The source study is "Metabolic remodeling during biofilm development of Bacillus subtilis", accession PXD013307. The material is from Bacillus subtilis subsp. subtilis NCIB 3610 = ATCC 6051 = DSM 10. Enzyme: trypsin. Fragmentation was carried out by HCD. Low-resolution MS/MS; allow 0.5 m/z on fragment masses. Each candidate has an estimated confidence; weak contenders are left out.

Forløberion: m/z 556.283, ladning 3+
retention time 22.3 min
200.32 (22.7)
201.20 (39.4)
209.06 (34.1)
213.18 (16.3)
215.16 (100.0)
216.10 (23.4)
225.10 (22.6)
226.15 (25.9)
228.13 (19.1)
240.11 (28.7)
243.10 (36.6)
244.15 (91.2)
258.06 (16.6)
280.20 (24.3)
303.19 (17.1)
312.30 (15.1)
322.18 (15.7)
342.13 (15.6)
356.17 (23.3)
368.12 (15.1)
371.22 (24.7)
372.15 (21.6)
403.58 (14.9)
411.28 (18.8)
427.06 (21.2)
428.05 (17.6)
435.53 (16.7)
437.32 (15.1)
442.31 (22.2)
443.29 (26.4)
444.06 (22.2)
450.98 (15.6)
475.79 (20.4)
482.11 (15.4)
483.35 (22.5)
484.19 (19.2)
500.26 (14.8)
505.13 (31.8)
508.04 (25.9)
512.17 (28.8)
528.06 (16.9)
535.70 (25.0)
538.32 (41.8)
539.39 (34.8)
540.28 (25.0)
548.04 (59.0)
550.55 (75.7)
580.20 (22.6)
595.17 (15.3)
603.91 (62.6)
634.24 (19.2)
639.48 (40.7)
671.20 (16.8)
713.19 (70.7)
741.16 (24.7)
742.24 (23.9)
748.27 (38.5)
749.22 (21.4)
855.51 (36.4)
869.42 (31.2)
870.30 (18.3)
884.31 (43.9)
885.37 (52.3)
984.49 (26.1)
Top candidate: ELFAHAIHNESDRK
Probability: 99%
Could also be: -
Formula: C72H111N23O23
Matched intensity: 37%
Bond coverage: 9 of 13
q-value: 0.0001
From protein: Putative sigma L-dependent transcriptional regulator YqiR (yqiR, P54529)
Location: 403-416
Precursor neutral mass: 1665.827 Da
Residues the ladder does not order: E1-L2, A6-I7, S11-D12, R13-K14
Ions assigned: 215.16 -> a(2), 225.10 -> b(2)-H2O, 243.10 -> b(2), 303.19 -> y(2), 443.29 -> y(7) 2+ or b(4)-H2O, 475.79 -> y(12) 3+, 505.13 -> y(4), 535.70 -> y(9) 2+, 550.55 -> p-H2O 3+, 580.20 -> b(5)-H2O, 603.91 -> y(10) 2+, 634.24 -> y(5), 639.48 -> y(11) 2+, 713.19 -> y(12) 2+, 748.27 -> y(6), 749.22 -> y(6) isotope, 885.37 -> y(7)